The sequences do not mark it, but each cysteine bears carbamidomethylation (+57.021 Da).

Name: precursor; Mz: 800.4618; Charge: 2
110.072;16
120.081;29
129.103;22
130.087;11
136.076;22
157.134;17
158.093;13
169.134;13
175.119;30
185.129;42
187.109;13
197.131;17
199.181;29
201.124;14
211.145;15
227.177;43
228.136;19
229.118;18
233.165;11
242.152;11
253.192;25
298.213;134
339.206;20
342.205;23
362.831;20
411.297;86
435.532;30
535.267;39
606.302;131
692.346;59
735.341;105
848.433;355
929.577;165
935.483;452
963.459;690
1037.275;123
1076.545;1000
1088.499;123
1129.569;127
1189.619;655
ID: ALLLLLDIEASLCR - firm, 99%
Modifications: only the fixed ones | Molecular formula: C71H126N18O21S | Mass error: +1.6 ppm | Explained intensity: 72% | Backbone bonds with an ion: 10 of 13 | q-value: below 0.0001 | Residues the ladder does not order: A1-L2, S11-C13
Peaks accounted for:
ion	m/z
y1	175.119
y4	535.267
y5	606.302
y6	735.341
y7	848.433
y8	963.459
y9	1076.545
y10	1189.619
b2	185.129
b3	298.213
b4	411.297
y1-NH3	158.093
a2	157.134
internal LL-CO	199.181
internal SL	201.124
internal LL	227.177
internal LD	229.118
internal LLD	342.205

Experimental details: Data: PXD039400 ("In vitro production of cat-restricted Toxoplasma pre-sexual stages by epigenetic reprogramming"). The study's record names Homo sapiens and Toxoplasma gondii RH. Sample details: strain: RH AP2XII-1 mAID / AP2XI-2 mAID; material: infected human foreskin fibroblast cells; genotype: AP2XII-1 and AP2XI-2 conditional double knockdown (auxin-inducible degron); treatment: indole-3-acetic acid (AP2 depletion); time: 48 h; medium: DMEM with 10% fetal bovine serum. The digestion used trypsin. Source instrument: Q Exactive HF.